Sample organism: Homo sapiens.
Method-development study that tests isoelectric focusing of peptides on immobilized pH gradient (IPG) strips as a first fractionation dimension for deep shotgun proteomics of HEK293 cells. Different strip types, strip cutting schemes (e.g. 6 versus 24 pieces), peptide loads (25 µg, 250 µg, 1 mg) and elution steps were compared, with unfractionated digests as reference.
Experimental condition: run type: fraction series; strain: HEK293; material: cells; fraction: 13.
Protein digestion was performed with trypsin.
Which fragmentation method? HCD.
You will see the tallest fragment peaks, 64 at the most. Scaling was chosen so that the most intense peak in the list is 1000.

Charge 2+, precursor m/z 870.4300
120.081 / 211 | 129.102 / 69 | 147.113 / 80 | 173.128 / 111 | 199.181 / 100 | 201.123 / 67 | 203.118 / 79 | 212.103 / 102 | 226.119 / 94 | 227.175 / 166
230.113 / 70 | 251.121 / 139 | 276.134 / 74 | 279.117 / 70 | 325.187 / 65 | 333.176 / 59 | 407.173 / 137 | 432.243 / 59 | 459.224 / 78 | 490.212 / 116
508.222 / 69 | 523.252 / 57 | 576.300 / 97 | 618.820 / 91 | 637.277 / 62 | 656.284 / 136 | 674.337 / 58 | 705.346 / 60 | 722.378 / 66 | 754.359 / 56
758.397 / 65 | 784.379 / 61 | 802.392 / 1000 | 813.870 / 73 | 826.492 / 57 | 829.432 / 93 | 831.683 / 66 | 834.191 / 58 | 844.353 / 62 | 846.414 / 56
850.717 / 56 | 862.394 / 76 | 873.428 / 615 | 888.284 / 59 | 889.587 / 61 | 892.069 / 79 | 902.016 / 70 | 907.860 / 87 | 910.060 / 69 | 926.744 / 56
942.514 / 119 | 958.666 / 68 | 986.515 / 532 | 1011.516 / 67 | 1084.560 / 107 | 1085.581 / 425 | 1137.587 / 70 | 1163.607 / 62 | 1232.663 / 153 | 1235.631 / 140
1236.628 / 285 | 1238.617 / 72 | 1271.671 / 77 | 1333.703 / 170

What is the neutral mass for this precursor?
1738.845 Da, i.e. (m/z − 1.00728) × 2.

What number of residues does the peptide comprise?
Number of residues: 16.

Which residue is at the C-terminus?
That is lysine (K).

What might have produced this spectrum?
{"FMQTFVLAPEGSVAN(+0.98)K": 0.90}

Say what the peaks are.
y1 147.113
y3 333.176
y4 432.243
y6 576.300
y7 705.346
y8 802.392
y9 873.428
y10 986.515
y11 1085.581
y12 1232.663
y13 1333.703
b2 279.117
b3 407.173
b4 508.222
b6 754.359
y1-H2O 129.102
y8-H2O 784.379
y14-H2O++ 722.378
b4-H2O 490.212
b5-H2O 637.277
a2 251.121
internal QT-H2O 212.103
internal QT 230.113
imm. F 120.081

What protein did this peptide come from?
Ras GTPase-activating protein-binding protein 1 (G3BP1, Q13283), residues 108 to 123.

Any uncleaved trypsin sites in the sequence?
No missed cleavages.

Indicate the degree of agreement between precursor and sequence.
Compared with the calculated m/z (870.4373), the error amounts to -8.4 ppm.

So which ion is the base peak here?
The identity of the m/z 802.392 peak is y8: the last 8 residues (PEGSVANK), charge 1+.